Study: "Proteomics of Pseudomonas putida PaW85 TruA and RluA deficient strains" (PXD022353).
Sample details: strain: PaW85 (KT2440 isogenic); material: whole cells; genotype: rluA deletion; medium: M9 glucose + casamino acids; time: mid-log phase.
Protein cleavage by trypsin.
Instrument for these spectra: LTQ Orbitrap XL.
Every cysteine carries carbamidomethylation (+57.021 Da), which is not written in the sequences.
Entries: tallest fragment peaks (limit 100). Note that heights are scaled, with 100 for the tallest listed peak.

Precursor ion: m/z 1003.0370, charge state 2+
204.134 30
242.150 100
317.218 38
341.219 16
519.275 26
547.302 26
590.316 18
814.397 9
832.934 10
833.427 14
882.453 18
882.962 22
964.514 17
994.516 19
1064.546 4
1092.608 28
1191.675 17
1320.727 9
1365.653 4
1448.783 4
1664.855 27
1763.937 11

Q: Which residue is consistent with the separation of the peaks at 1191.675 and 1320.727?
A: Peak-to-peak difference 129.052; matches glutamate (E), residue mass 129.043.

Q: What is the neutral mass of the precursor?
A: In daltons, 2004.059, from (m/z − 1.00728) × 2.

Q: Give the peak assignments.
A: y2 204.134, b2 242.150, y3 317.218, b3 341.219, y5 519.275, y6 590.316, b7 814.397, y15^2 832.934, y16^2 882.453, y16^2 isotope 882.962, y9 964.514, p-NH3^2 994.516, y10 1092.608, y11 1191.675, y12 1320.727, y13 1448.783, y15 1664.855, y16 1763.937

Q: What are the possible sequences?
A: IQVSEQEVKNFLASDLGK (prob. 99%)

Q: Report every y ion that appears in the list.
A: y2, y3, y5, y6, y9, y10, y11, y12, y13, y15 and y16.